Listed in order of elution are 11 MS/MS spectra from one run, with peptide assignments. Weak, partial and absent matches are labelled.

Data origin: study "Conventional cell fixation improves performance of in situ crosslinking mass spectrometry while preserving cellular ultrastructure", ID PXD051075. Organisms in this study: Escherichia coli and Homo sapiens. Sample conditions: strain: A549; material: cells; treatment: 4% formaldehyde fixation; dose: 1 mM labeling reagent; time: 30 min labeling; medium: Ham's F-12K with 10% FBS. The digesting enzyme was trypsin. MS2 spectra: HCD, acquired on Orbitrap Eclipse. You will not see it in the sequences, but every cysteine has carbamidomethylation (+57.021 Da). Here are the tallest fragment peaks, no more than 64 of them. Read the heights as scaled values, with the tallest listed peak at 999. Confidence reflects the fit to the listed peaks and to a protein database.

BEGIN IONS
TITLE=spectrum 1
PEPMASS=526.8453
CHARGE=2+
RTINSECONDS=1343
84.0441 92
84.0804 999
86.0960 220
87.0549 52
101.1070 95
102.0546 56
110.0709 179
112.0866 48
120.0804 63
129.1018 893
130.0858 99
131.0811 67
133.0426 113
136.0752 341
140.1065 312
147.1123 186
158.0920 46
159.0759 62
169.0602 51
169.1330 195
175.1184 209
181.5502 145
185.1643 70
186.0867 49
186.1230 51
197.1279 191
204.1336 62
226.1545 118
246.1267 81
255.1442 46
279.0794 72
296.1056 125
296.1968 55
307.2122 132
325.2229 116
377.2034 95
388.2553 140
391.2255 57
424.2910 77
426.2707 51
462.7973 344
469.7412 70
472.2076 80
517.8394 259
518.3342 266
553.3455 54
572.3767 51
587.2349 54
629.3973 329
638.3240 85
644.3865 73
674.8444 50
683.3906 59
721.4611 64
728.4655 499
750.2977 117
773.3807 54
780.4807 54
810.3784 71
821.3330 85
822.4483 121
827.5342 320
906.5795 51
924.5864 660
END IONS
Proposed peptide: KPVVGK(+56.03)K(+56.03)GK
Match confidence: 90%
Precursor mass error: +0.6 ppm; Taxon: Homo sapiens
What each peak is:
m/z 84.0804: imm K-NH3
m/z 101.1070: a(1)
m/z 129.1018: y(1)-H2O
m/z 130.0858: y(1)-NH3
m/z 147.1123: y(1)
m/z 186.1230: y(2)-H2O
m/z 204.1336: y(2)
m/z 226.1545: b(2)
m/z 296.1968: int(PVV)
m/z 307.2122: b(3)-H2O
m/z 325.2229: b(3)
m/z 388.2553: y(3)
m/z 424.2910: b(4)
m/z 426.2707: int(GK(+56.03)K(+56.03))
m/z 462.7973: y(8)^2
m/z 517.8394: precursor-H2O^2
m/z 518.3342: precursor-NH3^2
m/z 572.3767: y(4)
m/z 629.3973: y(5)
m/z 721.4611: int(PVVGK(+56.03)K(+56.03))
m/z 728.4655: y(6)
m/z 827.5342: y(7)
m/z 906.5795: b(8)
m/z 924.5864: y(8)

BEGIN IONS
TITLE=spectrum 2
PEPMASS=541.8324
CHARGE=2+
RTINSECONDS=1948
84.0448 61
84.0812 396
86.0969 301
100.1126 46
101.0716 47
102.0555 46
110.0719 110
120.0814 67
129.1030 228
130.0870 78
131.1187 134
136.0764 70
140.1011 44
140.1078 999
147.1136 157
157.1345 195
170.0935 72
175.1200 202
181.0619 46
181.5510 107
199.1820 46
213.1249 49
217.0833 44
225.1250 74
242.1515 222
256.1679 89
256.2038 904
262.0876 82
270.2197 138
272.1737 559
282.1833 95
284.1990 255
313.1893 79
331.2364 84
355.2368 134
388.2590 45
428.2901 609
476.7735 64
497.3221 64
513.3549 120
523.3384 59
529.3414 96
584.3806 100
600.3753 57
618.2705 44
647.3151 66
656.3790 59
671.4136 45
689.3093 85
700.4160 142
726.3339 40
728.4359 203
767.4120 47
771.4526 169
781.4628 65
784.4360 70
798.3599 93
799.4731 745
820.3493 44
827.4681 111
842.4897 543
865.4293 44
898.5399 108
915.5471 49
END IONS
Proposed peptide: K(+56.03)VAGAATPK(+56.03)K
Match confidence: 90%
Precursor mass error: +0.6 ppm; Taxon: Homo sapiens
What each peak is:
m/z 84.0812: imm K-NH3
m/z 129.1030: y(1)-H2O
m/z 130.0870: y(1)-NH3
m/z 147.1136: y(1)
m/z 157.1345: a(1)
m/z 242.1515: b(5)^2
m/z 256.2038: a(2)
m/z 284.1990: b(2)
m/z 331.2364: y(2)
m/z 355.2368: b(3)
m/z 428.2901: y(3)
m/z 529.3414: y(4)
m/z 600.3753: y(5)
m/z 671.4136: y(6)
m/z 728.4359: y(7)
m/z 781.4628: y(8)-H2O
m/z 799.4731: y(8)
m/z 898.5399: y(9)

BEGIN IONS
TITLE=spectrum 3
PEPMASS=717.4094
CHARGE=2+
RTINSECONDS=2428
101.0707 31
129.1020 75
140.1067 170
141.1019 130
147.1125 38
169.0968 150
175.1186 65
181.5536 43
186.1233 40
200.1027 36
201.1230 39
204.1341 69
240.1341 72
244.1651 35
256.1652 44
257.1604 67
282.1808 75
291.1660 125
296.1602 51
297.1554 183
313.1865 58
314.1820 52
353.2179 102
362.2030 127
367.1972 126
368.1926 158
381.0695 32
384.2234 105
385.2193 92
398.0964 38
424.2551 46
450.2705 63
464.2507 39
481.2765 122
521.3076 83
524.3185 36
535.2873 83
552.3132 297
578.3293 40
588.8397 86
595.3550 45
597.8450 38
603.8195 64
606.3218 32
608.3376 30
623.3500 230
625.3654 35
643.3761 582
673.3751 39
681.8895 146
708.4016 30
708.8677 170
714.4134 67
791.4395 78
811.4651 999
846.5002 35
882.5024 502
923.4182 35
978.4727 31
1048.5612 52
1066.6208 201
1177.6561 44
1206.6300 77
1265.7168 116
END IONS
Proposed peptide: APAQK(+56.03)APAPK(+56.03)ASGK
Match confidence: 90%
Precursor mass error: +0.3 ppm; Taxon: Homo sapiens
What each peak is:
m/z 101.0707: imm Q
m/z 129.1020: y(1)-H2O
m/z 141.1019: a(2)
m/z 147.1125: y(1)
m/z 169.0968: b(2)
m/z 186.1233: y(2)-H2O
m/z 200.1027: int(AQ)
m/z 204.1341: y(2)
m/z 240.1341: b(3)
m/z 256.1652: int(K(+56.03)A)
m/z 282.1808: int(PK(+56.03))
m/z 291.1660: y(3)
m/z 297.1554: int(PAQ)
m/z 313.1865: int(QK(+56.03))
m/z 353.2179: int(K(+56.03)AP)
m/z 362.2030: y(4)
m/z 368.1926: b(4)
m/z 384.2234: int(AQK(+56.03))
m/z 424.2551: int(K(+56.03)APA)
m/z 450.2705: int(PAPK(+56.03))
m/z 481.2765: int(PAQK(+56.03))
m/z 521.3076: int(PAPK(+56.03)A)
m/z 524.3185: a(5)
m/z 535.2873: b(5)-NH3
m/z 552.3132: b(5)
m/z 588.8397: y(11)-H2O^2
m/z 595.3550: a(6)
m/z 597.8450: y(11)^2
m/z 606.3218: b(6)-NH3
m/z 608.3376: int(PAPK(+56.03)AS)
m/z 623.3500: b(6)
m/z 625.3654: y(6)-H2O
m/z 643.3761: y(6)
m/z 673.3751: y(13)-NH3^2
m/z 681.8895: y(13)^2
m/z 708.4016: precursor-H2O^2
m/z 714.4134: y(7)
m/z 791.4395: b(8)
m/z 811.4651: y(8)
m/z 882.5024: y(9)
m/z 1066.6208: y(10)
m/z 1177.6561: y(11)-NH3
m/z 1265.7168: y(12)

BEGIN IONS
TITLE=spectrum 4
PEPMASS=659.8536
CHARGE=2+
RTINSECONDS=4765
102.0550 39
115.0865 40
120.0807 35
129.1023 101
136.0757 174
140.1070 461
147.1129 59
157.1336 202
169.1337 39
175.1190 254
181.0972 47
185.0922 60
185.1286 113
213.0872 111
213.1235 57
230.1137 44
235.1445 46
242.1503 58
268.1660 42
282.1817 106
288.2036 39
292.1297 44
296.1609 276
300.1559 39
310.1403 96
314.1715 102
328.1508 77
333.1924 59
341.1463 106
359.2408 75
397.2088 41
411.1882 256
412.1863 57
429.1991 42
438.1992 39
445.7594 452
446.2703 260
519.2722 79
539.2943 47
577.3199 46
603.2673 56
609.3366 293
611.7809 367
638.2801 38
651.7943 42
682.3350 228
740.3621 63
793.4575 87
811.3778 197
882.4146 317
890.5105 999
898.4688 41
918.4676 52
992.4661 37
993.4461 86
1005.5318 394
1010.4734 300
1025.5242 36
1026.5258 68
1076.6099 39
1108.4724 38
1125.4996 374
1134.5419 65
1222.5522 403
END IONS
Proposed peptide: EK(+56.03)DPK(+56.03)YSALR
Match confidence: 90%
Precursor mass error: -0.2 ppm; Taxon: Homo sapiens
What each peak is:
m/z 102.0550: a(1)
m/z 136.0757: imm Y
m/z 157.1336: int(AL-CO)
m/z 175.1190: y(1)
m/z 185.0922: int(DP-CO)
m/z 185.1286: int(AL)
m/z 213.0872: int(DP)
m/z 282.1817: int(PK(+56.03))
m/z 288.2036: y(2)
m/z 296.1609: b(2)-H2O
m/z 300.1559: int(K(+56.03)D)
m/z 314.1715: b(2)
m/z 359.2408: y(3)
m/z 397.2088: int(K(+56.03)DP)
m/z 411.1882: b(3)-H2O
m/z 429.1991: b(3)
m/z 445.7594: y(7)^2
m/z 446.2703: y(4)
m/z 609.3366: y(5)
m/z 793.4575: y(6)
m/z 890.5105: y(7)
m/z 1005.5318: y(8)

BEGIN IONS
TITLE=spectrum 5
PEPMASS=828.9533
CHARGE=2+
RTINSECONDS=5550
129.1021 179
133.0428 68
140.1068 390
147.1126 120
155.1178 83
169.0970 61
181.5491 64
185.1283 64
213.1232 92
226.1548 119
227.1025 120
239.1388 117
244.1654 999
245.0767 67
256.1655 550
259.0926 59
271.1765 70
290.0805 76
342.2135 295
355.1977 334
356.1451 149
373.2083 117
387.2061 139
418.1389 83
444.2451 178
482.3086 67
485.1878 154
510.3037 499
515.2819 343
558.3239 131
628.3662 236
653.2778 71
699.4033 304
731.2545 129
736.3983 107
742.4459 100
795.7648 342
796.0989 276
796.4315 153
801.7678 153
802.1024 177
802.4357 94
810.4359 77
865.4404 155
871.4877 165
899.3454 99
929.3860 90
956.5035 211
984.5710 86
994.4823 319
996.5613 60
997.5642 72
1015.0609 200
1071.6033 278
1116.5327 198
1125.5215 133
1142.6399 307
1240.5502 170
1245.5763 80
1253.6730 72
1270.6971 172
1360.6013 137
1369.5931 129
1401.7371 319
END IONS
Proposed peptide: AK(+56.03)MQASIEK(+56.03)GGSLPK
Match confidence: 90%
Precursor mass error: +0.2 ppm; Taxon: Homo sapiens
What each peak is:
m/z 129.1021: y(1)-H2O
m/z 147.1126: y(1)
m/z 226.1548: y(2)-H2O
m/z 239.1388: b(2)-NH3
m/z 244.1654: y(2)
m/z 256.1655: b(2)
m/z 355.1977: int(GSLP)
m/z 387.2061: b(3)
m/z 558.3239: y(6)
m/z 742.4459: y(7)
m/z 871.4877: y(8)
m/z 984.5710: y(9)
m/z 1071.6033: y(10)
m/z 1142.6399: y(11)
m/z 1253.6730: y(12)-NH3
m/z 1270.6971: y(12)
m/z 1401.7371: y(13)

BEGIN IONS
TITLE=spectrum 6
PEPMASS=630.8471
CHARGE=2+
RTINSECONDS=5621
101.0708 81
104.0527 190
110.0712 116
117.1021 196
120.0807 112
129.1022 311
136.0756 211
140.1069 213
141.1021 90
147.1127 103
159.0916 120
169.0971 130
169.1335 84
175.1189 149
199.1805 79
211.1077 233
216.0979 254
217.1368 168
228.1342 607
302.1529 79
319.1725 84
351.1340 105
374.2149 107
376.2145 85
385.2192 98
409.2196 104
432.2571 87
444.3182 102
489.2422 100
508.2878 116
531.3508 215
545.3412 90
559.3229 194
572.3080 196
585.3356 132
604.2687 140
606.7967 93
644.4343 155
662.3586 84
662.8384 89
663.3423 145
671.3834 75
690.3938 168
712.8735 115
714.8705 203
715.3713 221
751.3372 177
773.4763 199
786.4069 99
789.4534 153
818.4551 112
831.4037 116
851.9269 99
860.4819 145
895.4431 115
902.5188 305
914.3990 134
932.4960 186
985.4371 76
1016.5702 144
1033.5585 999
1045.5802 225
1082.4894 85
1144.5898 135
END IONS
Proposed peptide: VQMEELSK(+56.03)LK
Match confidence: 90%
Precursor mass error: +0.1 ppm; Taxon: Homo sapiens
What each peak is:
m/z 101.0708: imm Q
m/z 104.0527: imm M
m/z 129.1022: y(1)-H2O
m/z 147.1127: y(1)
m/z 211.1077: b(2)-NH3
m/z 228.1342: b(2)
m/z 444.3182: y(3)
m/z 531.3508: y(4)
m/z 572.3080: y(9)-H2O^2
m/z 644.4343: y(5)
m/z 773.4763: y(6)
m/z 902.5188: y(7)
m/z 1033.5585: y(8)
m/z 1144.5898: y(9)-NH3

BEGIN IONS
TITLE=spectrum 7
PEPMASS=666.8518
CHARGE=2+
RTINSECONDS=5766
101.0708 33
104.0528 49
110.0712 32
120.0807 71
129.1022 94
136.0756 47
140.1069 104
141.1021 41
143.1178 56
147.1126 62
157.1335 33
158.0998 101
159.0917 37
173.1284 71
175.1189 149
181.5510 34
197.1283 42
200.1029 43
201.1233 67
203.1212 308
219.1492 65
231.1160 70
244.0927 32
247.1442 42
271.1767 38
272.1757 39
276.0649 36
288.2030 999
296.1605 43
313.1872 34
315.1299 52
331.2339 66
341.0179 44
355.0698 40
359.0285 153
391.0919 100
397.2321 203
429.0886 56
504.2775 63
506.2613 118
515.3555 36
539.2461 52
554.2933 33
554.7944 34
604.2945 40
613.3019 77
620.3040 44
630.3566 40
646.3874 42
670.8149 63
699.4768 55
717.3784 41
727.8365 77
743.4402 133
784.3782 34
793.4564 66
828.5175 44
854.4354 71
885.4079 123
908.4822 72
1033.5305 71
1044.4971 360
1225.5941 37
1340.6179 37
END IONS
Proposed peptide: not identified

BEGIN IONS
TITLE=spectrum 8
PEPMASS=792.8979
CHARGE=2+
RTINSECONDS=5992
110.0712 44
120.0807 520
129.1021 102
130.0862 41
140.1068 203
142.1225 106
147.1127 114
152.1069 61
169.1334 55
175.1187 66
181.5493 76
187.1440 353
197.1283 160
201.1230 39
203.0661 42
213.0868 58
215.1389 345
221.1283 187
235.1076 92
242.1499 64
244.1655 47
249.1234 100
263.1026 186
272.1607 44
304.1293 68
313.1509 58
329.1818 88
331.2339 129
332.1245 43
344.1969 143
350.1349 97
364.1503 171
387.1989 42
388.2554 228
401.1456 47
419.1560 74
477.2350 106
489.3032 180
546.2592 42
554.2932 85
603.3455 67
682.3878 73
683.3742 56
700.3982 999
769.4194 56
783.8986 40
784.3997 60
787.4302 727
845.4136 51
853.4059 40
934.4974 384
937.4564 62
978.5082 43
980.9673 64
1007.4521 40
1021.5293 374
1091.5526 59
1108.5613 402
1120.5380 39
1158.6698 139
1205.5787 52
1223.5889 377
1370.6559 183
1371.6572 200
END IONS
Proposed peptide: LTFDSSFSPNTGK(+56.03)K
Match confidence: 90%
Precursor mass error: -1.2 ppm; Taxon: Homo sapiens
What each peak is:
m/z 120.0807: imm F
m/z 129.1021: y(1)-H2O
m/z 130.0862: y(1)-NH3
m/z 147.1127: y(1)
m/z 187.1440: a(2)
m/z 197.1283: b(2)-H2O
m/z 203.0661: int(DS)
m/z 215.1389: b(2)
m/z 221.1283: int(TF-CO)
m/z 235.1076: int(SF)
m/z 242.1499: int(GK(+56.03))
m/z 249.1234: int(TF)
m/z 263.1026: int(FD)
m/z 313.1509: int(PNT)
m/z 331.2339: y(2)
m/z 332.1245: int(FDS-H2O)
m/z 344.1969: b(3)-H2O
m/z 350.1349: int(FDS)
m/z 364.1503: int(TFD)
m/z 388.2554: y(3)
m/z 477.2350: b(4)
m/z 489.3032: y(4)
m/z 546.2592: b(5)-H2O
m/z 554.2932: int(PNTGK(+56.03))
m/z 603.3455: y(5)
m/z 682.3878: y(6)-H2O
m/z 683.3742: y(6)-NH3
m/z 700.3982: y(6)
m/z 769.4194: y(7)-H2O
m/z 783.8986: precursor-H2O^2
m/z 784.3997: precursor-H2O^2 iso1
m/z 787.4302: y(7)
m/z 934.4974: y(8)
m/z 1021.5293: y(9)
m/z 1108.5613: y(10)
m/z 1205.5787: y(11)-H2O
m/z 1223.5889: y(11)
m/z 1370.6559: y(12)
m/z 1371.6572: y(12) iso1

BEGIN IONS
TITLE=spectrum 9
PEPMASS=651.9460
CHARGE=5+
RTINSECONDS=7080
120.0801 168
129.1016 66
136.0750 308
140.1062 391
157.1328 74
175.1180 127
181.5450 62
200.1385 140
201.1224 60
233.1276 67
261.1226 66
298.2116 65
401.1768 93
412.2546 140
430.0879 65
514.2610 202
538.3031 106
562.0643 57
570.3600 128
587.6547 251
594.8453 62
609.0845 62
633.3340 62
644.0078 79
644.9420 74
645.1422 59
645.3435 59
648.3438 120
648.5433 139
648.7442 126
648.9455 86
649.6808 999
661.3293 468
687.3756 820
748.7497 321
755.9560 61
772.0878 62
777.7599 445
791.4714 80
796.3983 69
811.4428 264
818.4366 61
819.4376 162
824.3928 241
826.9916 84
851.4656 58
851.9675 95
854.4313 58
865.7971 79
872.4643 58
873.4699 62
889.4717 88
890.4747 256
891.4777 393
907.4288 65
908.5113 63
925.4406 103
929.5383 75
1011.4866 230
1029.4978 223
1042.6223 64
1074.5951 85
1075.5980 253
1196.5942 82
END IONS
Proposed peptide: REDIFYTSK(+56.03)LWSNSHRPELVRPALER
Match confidence: 40%
Competing matches: anything else (prob. 60%)
What each peak is:
m/z 120.0801: imm F
m/z 136.0750: imm Y
m/z 175.1180: y(1)
m/z 298.2116: int(K(+56.03)L)
m/z 401.1768: b(3)
m/z 514.2610: b(4)
m/z 587.6547: y(15)^3
m/z 633.3340: a(5)
m/z 648.3438: precursor-H2O^5
m/z 648.5433: precursor-NH3^5
m/z 648.7442: precursor-NH3^5 iso1
m/z 648.9455: precursor-NH3^5 iso2
m/z 649.6808: y(16)^3
m/z 661.3293: b(5)
m/z 687.3756: y(17)^3
m/z 748.7497: y(18)^3
m/z 777.7599: y(19)^3
m/z 796.3983: a(6)
m/z 811.4428: y(20)^3
m/z 824.3928: b(6)
m/z 865.7971: y(21)^3
m/z 872.4643: y(15)-NH3^2
m/z 907.4288: b(7)-H2O
m/z 925.4406: b(7)
m/z 1196.5942: b(9)

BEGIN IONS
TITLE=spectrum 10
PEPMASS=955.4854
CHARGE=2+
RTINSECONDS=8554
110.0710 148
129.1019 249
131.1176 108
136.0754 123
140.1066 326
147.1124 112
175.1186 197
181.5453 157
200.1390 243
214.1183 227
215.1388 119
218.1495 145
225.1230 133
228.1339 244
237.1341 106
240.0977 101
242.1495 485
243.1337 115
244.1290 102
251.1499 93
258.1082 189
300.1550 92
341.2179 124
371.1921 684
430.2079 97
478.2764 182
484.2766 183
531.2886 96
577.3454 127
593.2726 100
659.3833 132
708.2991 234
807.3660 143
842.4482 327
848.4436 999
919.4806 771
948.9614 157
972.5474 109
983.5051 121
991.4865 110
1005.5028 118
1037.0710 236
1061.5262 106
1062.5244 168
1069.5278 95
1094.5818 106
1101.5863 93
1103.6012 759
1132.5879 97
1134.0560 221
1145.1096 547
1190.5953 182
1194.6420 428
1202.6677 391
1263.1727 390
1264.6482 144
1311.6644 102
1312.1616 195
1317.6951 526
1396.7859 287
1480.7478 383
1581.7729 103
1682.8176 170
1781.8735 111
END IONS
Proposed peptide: KDWYDVK(+56.03)APAMFNIR
Match confidence: 90%
Precursor mass error: +0.3 ppm; Taxon: Homo sapiens
What each peak is:
m/z 136.0754: imm Y
m/z 175.1186: y(1)
m/z 244.1290: b(2)
m/z 430.2079: b(3)
m/z 593.2726: b(4)
m/z 708.2991: b(5)
m/z 807.3660: b(6)
m/z 848.4436: y(7)
m/z 919.4806: y(8)
m/z 991.4865: b(7)
m/z 1062.5244: b(8)
m/z 1103.6012: y(9)
m/z 1202.6677: y(10)
m/z 1317.6951: y(11)
m/z 1480.7478: y(12)
m/z 1781.8735: y(14)

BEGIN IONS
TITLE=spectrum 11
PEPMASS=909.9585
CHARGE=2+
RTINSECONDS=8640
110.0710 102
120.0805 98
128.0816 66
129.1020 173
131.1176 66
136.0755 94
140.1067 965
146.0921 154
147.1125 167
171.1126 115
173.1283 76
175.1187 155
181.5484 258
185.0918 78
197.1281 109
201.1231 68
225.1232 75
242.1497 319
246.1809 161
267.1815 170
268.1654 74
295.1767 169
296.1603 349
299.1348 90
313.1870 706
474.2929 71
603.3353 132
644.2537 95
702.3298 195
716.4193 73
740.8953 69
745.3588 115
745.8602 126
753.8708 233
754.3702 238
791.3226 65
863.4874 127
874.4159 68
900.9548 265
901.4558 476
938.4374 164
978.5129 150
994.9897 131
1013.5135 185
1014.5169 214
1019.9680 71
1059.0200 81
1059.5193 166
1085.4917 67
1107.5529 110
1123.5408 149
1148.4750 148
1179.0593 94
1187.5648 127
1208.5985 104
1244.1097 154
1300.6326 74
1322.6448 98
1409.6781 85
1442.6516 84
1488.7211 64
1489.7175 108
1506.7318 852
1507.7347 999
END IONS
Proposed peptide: QK(+56.03)PSNTEDFIEDIVK
Match confidence: 85%
Competing matches: anything else (prob. 15%)
Precursor mass error: -1.2 ppm; Taxon: Homo sapiens
What each peak is:
m/z 120.0805: imm F
m/z 129.1020: y(1)-H2O
m/z 147.1125: y(1)
m/z 185.0918: int(PS)
m/z 246.1809: y(2)
m/z 295.1767: b(2)-H2O
m/z 296.1603: b(2)-NH3
m/z 299.1348: int(PSN)
m/z 313.1870: b(2)
m/z 474.2929: y(4)
m/z 603.3353: y(5)
m/z 644.2537: int(PSNTED)
m/z 716.4193: y(6)
m/z 745.3588: y(13)-NH3^2
m/z 745.8602: y(13)-NH3^2 iso1
m/z 753.8708: y(13)^2
m/z 754.3702: y(13)^2 iso1
m/z 863.4874: y(7)
m/z 900.9548: precursor-H2O^2
m/z 901.4558: precursor-H2O^2 iso1
m/z 978.5129: y(8)
m/z 1085.4917: b(9)-H2O
m/z 1107.5529: y(9)
m/z 1208.5985: y(10)
m/z 1322.6448: y(11)
m/z 1409.6781: y(12)
m/z 1442.6516: b(12)-H2O
m/z 1488.7211: y(13)-H2O
m/z 1489.7175: y(13)-NH3
m/z 1506.7318: y(13)
m/z 1507.7347: y(13) iso1